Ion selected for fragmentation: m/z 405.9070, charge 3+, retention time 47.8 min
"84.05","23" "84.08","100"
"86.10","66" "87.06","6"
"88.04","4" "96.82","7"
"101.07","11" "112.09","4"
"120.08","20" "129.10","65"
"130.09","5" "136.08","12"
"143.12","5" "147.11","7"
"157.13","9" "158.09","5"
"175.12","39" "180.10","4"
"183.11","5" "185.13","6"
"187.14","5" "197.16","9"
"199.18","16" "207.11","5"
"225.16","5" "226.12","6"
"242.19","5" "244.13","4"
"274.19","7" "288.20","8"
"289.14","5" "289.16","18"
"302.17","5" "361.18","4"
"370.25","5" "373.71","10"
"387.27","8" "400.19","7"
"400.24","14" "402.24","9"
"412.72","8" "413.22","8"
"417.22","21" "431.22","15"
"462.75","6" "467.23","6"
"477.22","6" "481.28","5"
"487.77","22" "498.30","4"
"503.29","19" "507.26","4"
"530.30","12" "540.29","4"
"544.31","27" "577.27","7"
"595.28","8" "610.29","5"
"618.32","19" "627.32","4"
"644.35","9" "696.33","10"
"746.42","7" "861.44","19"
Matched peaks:
175.12 y1
274.19 y2
402.24 y3
503.29 y4
618.32 y5
746.42 y6
373.71 y6^2
861.44 y7
431.22 y7^2
487.77 y8^2
544.31 y9^2
242.19 b2
158.09 y1-NH3
225.16 b2-NH3
84.05 Q-NH3 immonium
84.08 K-NH3 immonium
86.10 L/I immonium
88.04 D immonium
101.07 Q immonium
112.09 R-NH3 immonium
Call: KLIDKDTQVR
Estimated probability: 0.99
Other possibilities: none found
Formula: C52H94N16O17 | Precursor error: +0.7 ppm | Bond coverage: 9 of 9 | Order not shown by the fragments: none
Probable co-eluting peptide: KLQQANLQNR [z=3] - y2 289.16, b3 370.25, y3 417.22, b4 498.30, y4 530.30, y5 644.35

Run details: Conditions of this sample: organism: Synechococcus; treatment: uninfected. Protease: trypsin. Mass spectrometer Q Exactive, fragmentation HCD.